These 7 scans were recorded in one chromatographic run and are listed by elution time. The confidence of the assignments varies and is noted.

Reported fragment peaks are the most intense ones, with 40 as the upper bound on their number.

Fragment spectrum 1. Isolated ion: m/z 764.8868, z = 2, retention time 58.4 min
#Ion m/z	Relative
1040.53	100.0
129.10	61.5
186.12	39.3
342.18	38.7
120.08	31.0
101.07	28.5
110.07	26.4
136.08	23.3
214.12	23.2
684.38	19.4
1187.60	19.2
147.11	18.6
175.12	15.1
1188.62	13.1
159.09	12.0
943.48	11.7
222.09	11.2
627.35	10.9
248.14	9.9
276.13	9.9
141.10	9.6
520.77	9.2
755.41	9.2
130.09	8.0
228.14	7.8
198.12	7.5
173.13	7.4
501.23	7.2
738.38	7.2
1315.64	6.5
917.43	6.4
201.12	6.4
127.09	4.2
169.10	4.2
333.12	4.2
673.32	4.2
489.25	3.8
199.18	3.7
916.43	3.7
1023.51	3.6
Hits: {"NVQFPGMAPQNLGR": "firm"}
Cleavages seen: 7 of 13
Protein match: ATP-binding cassette sub-family A member 6 (ABCA6, Q8N139)
Position in protein: 53-66
Assignments: 101.07 (Q immonium) | 120.08 (F immonium) | 141.10 (internal AP-CO) | 169.10 (internal AP) | 175.12 (y1) | 186.12 (a2) | 214.12 (b2) | 228.14 (internal VQ) | 248.14 (internal QF-CO) | 276.13 (internal QF) | 342.18 (b3) | 489.25 (b4) | 520.77 (y10++) | 684.38 (y6) | 738.38 (y7-NH3) | 755.41 (y7) | 943.48 (y9) | 1023.51 (y10-NH3) | 1040.53 (y10) | 1187.60 (y11) | 1315.64 (y12)

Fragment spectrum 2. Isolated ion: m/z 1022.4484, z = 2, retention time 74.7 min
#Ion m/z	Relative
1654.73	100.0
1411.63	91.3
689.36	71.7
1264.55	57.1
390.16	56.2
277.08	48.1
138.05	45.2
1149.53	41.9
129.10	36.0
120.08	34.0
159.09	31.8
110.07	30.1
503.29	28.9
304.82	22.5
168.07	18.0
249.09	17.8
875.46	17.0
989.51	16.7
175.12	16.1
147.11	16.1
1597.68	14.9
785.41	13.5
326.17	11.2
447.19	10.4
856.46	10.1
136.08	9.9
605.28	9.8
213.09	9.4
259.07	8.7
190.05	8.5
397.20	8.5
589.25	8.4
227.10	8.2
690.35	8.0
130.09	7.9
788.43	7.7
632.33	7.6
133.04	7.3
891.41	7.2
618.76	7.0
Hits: {"M[Oxidation]EIGWFDC[Carbamidomethyl]NSVGELNTR": "firm"}
Cleavages seen: 13 of 16
Protein match: Bile salt export pump (ABCB11, O95342)
Position in protein: 185-201
Assignments: 120.08 (F immonium) | 133.04 (C(cam) immonium) | 159.09 (W immonium) | 175.12 (y1) | 213.09 (b2-CH4SO) | 249.09 (a2) | 259.07 (b2-H2O) | 277.08 (b2) | 326.17 (b3-CH4SO) | 390.16 (b3) | 447.19 (b4) | 503.29 (y4) | 632.33 (y5) | 689.36 (y6) | 788.43 (y7) | 875.46 (y8) | 989.51 (y9) | 1149.53 (y10) | 1264.55 (y11) | 1411.63 (y12) | 1597.68 (y13) | 1654.73 (y14)

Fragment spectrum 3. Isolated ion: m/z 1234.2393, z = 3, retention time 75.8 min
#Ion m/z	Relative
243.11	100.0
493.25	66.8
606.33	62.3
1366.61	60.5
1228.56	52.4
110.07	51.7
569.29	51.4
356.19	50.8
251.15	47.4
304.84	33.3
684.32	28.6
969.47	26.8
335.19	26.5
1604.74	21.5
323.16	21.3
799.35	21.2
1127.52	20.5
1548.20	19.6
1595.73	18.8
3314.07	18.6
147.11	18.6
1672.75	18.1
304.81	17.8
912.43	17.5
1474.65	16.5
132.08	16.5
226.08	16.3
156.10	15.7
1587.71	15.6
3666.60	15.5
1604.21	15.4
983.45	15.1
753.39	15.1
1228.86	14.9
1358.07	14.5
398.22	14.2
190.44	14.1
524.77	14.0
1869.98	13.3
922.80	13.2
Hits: {"NQIHLFSEPQFQGHSQSFEETTSQIDDSFSTK via the M+1 peak": "fair", "NQIHLFSEPQFQ[Deamidated]GHSQSFEETTSQIDDSFSTK": "speculative", "NQIHLFSEPQFQGHSQ[Deamidated]SFEETTSQIDDSFSTK": "speculative", "NQIHLFSEPQ[Deamidated]FQGHSQSFEETTSQIDDSFSTK": "speculative"}
Protein match: Beta/gamma crystallin domain-containing protein 1 (CRYBG1, Q9Y4K1)
Position in protein: 1823-1854
Assignments, taking the likeliest candidate: 110.07 (H immonium) | 147.11 (y1) | 226.08 (b2-NH3) | 243.11 (b2) | 251.15 (internal IH) | 335.19 (y3) | 356.19 (b3) | 398.22 (internal HLF) | 493.25 (b4) | 524.77 (b9-H2O++) | 569.29 (y5) | 606.33 (b5) | 684.32 (y6) | 753.39 (b6) | 799.35 (y7) | 912.43 (y8) | 969.47 (b8) | 983.45 (b17++) | 1127.52 (y10) | 1228.56 (y11) | 1587.71 (y14) | 1595.73 (y28-NH3++) | 1604.21 (y28++) | 1672.75 (y29++)

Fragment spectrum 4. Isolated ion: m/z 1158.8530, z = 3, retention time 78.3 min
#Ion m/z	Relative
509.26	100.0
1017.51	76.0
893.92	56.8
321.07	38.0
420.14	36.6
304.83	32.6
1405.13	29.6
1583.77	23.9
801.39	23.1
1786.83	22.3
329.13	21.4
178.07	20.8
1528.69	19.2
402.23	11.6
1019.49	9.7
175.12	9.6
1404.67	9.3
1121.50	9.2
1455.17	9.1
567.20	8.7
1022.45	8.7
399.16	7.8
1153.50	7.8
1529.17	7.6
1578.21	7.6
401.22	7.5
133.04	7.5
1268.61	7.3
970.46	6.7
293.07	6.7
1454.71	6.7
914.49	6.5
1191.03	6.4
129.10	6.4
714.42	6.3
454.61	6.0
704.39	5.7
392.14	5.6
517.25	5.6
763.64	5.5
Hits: {"C[Carbamidomethyl]C[Carbamidomethyl]VFVNQWQVN[Deamidated]HDPELWEDPSEFRPER": "speculative", "C[Carbamidomethyl]C[Carbamidomethyl]VFVNQWQ[Deamidated]VNHDPELWEDPSEFRPER": "speculative", "C[Carbamidomethyl]C[Carbamidomethyl]VFVNQWQVNHDPELWEDPSEFRPER via the M+1 peak": "speculative", "C[Carbamidomethyl]C[Carbamidomethyl]VFVN[Deamidated]QWQVNHDPELWEDPSEFRPER": "speculative"}
Protein match: Cytochrome P450 1A2 (CYP1A2, P05177)
Position in protein: 405-431
Assignments, taking the likeliest candidate: 133.04 (a1) | 175.12 (y1) | 293.07 (a2) | 321.07 (b2) | 392.14 (a3) | 401.22 (y3) | 420.14 (b3) | 509.26 (y8++) | 567.20 (b4) | 704.39 (y5) | 893.92 (y14++) | 1017.51 (y8) | 1191.03 (y19++) | 1405.13 (y22++) | 1529.17 (b24-NH3++) | 1786.83 (y14)

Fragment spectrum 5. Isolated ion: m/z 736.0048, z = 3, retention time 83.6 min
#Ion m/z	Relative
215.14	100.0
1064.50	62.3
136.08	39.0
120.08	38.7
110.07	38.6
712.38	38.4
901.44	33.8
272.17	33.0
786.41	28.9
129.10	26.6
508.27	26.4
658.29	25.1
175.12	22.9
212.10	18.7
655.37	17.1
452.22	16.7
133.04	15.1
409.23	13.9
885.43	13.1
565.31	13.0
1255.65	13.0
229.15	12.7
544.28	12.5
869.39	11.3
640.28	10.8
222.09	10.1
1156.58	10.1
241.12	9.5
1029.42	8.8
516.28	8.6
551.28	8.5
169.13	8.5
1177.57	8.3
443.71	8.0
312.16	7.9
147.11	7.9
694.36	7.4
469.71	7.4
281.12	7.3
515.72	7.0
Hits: {"ANHSFTPNC[Carbamidomethyl]IYDMFVHPR": "firm"}
Cleavages seen: 10 of 17
Protein match: Histone-lysine N-methyltransferase SETD7 (SETD7, Q8WTS6)
Position in protein: 295-312
Assignments: 110.07 (H immonium) | 120.08 (F immonium) | 133.04 (C(cam) immonium) | 136.08 (Y immonium) | 175.12 (y1) | 212.10 (internal PN) | 272.17 (y2) | 409.23 (y3) | 640.28 (b6-H2O) | 655.37 (y5) | 658.29 (b6) | 786.41 (y6) | 869.39 (b8) | 901.44 (y7) | 1029.42 (b9) | 1064.50 (y8) | 1177.57 (y9)

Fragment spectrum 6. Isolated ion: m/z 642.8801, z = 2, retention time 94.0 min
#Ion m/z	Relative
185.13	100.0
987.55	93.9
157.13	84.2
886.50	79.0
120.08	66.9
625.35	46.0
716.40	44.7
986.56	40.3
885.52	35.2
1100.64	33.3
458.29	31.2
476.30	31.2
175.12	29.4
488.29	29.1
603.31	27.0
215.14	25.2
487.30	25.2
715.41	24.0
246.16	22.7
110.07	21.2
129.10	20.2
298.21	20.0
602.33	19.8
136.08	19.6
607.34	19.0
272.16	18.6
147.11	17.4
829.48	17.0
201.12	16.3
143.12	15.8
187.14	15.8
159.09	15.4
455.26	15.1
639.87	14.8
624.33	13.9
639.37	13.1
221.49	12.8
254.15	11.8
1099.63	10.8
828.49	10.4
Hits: {"ALLTGLLDLQ[Deamidated]AR": "firm"}
Cleavages seen: 9 of 11
Protein match: 4-aminobutyrate aminotransferase, mitochondrial (ABAT, P80404)
Position in protein: 414-425
Assignments: 157.13 (a2) | 175.12 (y1) | 185.13 (b2) | 187.14 (internal LT-CO) | 215.14 (internal LT) | 246.16 (y2) | 254.15 (internal LTG-H2O) | 272.16 (internal LTG) | 298.21 (b3) | 488.29 (y4) | 603.31 (y5) | 716.40 (y6) | 829.48 (y7) | 886.50 (y8) | 987.55 (y9) | 1100.64 (y10)

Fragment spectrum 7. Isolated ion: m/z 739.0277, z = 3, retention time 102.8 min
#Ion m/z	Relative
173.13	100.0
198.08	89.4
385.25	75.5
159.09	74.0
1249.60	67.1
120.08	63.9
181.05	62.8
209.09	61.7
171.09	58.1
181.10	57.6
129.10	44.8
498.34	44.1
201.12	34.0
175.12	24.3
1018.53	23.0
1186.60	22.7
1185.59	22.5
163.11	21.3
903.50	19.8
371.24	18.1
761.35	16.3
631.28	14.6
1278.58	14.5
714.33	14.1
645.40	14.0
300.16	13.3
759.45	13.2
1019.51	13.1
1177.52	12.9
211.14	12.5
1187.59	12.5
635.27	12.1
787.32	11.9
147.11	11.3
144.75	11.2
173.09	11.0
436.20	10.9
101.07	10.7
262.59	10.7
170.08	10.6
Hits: {"[Gln->pyro-Glu]-QPPPC[Carbamidomethyl]YLTAWDGSNFLPLR": "good"}
Cleavages seen: 8 of 18
Protein match: Guanine nucleotide-exchange factor SEC12 (PREB, Q9HCU5)
Position in protein: 276-294
Assignments: 101.07 (Q immonium) | 120.08 (F immonium) | 159.09 (W immonium) | 173.09 (internal TA) | 175.12 (y1) | 181.10 (a2) | 209.09 (b2) | 211.14 (internal LP) | 385.25 (y3) | 498.34 (y4) | 645.40 (y5) | 759.45 (y6) | 903.50 (y8) | 1018.53 (y9) | 1186.60 (y10-H2O)

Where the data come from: The sample originates from Homo sapiens. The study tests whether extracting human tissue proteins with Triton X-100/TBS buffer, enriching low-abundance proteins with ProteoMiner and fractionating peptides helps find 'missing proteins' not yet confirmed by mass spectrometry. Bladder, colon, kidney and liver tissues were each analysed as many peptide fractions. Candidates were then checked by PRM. Sample details: material: liver tissue; method: LC-MS/MS, Q Exactive HF. Protease for the digest: trypsin. Fragmentation was done with HCD.